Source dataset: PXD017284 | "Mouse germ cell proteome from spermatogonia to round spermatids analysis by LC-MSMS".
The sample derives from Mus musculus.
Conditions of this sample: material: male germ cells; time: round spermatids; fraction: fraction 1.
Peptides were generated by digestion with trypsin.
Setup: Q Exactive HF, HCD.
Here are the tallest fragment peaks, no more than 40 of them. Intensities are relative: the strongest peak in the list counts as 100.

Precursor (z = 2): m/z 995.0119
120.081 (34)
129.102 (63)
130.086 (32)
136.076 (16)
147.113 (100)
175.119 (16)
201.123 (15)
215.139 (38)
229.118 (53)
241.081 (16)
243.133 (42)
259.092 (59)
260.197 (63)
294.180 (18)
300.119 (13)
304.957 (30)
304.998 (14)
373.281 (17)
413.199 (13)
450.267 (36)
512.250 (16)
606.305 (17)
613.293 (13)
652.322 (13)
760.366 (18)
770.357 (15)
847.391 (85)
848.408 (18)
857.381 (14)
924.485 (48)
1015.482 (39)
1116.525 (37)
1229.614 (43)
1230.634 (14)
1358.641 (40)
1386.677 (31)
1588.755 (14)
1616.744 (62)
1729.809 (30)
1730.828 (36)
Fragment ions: none
Likeliest peptide: no peptide assigned
Measured neutral mass: 1988.009 Da